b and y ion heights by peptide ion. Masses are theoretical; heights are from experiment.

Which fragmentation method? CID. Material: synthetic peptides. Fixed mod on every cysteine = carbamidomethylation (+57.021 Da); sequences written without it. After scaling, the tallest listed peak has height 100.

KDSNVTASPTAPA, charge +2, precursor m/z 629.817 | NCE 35
187.108 16 y2
258.145 2 y3
456.245 18 y5
536.767 6 b11++
543.277 19 y6
544.273 22 b5
585.293 7 b12++
614.314 6 y7
645.320 4 b6
715.362 13 y8
716.357 25 b7
803.389 22 b8
1001.490 6 b10
1072.527 100 b11

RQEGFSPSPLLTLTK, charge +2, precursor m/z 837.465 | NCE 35
248.160 10 y2
285.167 3 b2
361.245 14 y3
393.260 1 y7++
414.210 22 b3
436.776 5 y8++
445.212 3 b8++
462.292 33 y4
471.231 5 b4
485.303 11 y9++
493.738 13 b9++
550.280 19 b10++
575.376 18 y5
602.353 2 y11++
606.822 20 b11++
618.299 39 b5
630.864 3 y12++
657.346 29 b12++
688.460 10 y6
695.385 1 y13++
705.331 84 b6
713.888 10 b13++
759.414 2 y14++
764.412 27 b14++
785.513 34 y7
802.384 5 b7
872.545 17 y8
889.416 87 b8
969.598 25 y9
986.469 3 b9
1056.630 15 y10
1099.553 73 b10
1203.698 2 y11
1212.637 100 b11
1260.720 29 y12
1313.685 47 b12
1389.762 4 y13
1426.769 66 b13
1517.821 6 y14
1527.817 27 b14

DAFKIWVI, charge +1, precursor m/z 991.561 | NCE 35
334.140 2 b3
462.235 11 b4
575.319 32 b5
658.429 3 y5
761.398 41 b6
805.497 3 y6
860.466 100 b7
876.534 3 y7

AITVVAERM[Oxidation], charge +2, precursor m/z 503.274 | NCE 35
166.053 15 y1
185.128 18 b2
261.621 2 y4++
286.176 23 b3
311.155 2 y5++
322.154 23 y2
360.689 5 y6++
385.245 30 b4
411.213 57 y7++
420.751 13 b8++
451.197 83 y3
467.755 22 y8++
484.313 68 b5
522.234 100 y4
555.350 34 b6
621.302 95 y5
684.393 13 b7
720.371 30 y6
821.419 59 y7
840.494 66 b8

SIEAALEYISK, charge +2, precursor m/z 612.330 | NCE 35
201.123 15 b2
234.145 46 y2
330.166 11 b3
347.229 16 y3
401.203 14 b4
472.240 20 b5
510.292 35 y4
512.271 25 y9++
568.814 3 y10++
585.324 21 b6
639.335 49 y5
714.367 19 b7
752.419 55 y6
823.456 39 y7
877.430 17 b8
894.493 40 y8
990.514 83 b9
1023.536 100 y9
1077.546 24 b10

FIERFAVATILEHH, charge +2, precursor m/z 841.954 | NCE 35
293.136 5 y2
422.178 4 y3
467.761 1 b8++
518.285 4 b9++
535.262 9 y4
546.303 4 b4
574.827 4 b10++
631.369 2 b11++
647.357 10 y11++
648.346 8 y5
693.372 2 b5
695.890 2 b12++
711.878 4 y12++
749.394 9 y6
764.409 96 b6
768.420 4 y13++
820.431 23 y7
863.477 18 b7
919.500 5 y8
934.515 17 b8
990.537 4 y9
1035.562 17 b9
1137.605 4 y10
1148.646 30 b10
1261.730 33 b11
1390.773 100 b12
1527.832 49 b13

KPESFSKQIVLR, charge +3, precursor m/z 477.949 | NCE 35
175.119 6 y1
226.155 4 b2
288.203 8 y2
314.711 6 y5++
338.669 1 b6++
355.198 2 b3
378.758 5 y6++
387.271 23 y3
402.716 4 b7++
422.274 2 y7++
442.230 3 b4
466.745 25 b8++
495.808 1 y8++
500.355 36 y4
523.287 9 b9++
539.324 8 y9++
572.822 4 b10++
589.298 4 b5
603.846 12 y10++
628.414 32 y5
629.364 12 b11++
652.372 100 y11++
676.330 16 b6
804.425 19 b7